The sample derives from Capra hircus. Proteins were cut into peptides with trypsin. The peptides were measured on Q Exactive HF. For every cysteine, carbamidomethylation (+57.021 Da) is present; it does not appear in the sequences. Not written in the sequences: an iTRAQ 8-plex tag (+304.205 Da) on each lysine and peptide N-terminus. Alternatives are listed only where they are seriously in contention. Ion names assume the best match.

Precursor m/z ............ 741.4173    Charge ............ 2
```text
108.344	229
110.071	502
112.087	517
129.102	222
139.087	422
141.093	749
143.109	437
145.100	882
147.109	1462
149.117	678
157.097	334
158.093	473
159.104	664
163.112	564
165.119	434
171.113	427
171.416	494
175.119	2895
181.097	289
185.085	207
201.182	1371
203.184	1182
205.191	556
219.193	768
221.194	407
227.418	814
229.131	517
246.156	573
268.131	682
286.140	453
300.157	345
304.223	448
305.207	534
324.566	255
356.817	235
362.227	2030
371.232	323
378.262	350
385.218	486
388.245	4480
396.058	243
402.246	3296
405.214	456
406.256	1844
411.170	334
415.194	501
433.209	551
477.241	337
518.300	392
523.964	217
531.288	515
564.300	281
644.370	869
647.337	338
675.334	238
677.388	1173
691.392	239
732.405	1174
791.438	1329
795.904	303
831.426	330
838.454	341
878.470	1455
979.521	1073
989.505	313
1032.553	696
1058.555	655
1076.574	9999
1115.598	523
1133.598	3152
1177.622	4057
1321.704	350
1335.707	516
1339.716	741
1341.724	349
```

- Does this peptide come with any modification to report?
  No, nothing to report.

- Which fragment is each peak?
  175.119 [y1 +R] | 246.156 [y2 +A] | 402.246 [y4 +GV] | 531.288 [y5 +E] | 644.370 [y6 +L] | 791.438 [y7 +F] | 878.470 [y8 +S] | 979.521 [y9 +T] | 1076.574 [y10 +P] | 406.256 [b1 +T] | 691.392 [b4 +PTS] | 838.454 [b5 +F] | 158.093 [y1-NH3] | 229.131 [y2-NH3] | 385.218 [y4-NH3] | 1058.555 [y10-H2O] | 378.262 [a1] | 732.405 [parent-H2O++] | 129.102 [int GV-CO] | 157.097 [int GV] | 171.113 [int VA] | 268.131 [int PTS-H2O] | 286.140 [int PTS] | 300.157 [int LEG] | 433.209 [int PTSF] | 675.334 [int PTSFLE] | 112.087 [imm(R-NH3)]

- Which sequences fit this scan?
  {"TPTSFLEGVAR": "confident"}

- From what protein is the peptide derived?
  NADH dehydrogenase [ubiquinone] 1 alpha subcomplex subunit 11 (NDUFA11, A0A452FHJ1), residues 45 to 55.

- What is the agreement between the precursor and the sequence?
  The computed m/z is 741.4169; the error is therefore +0.5 ppm.

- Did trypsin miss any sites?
  None present.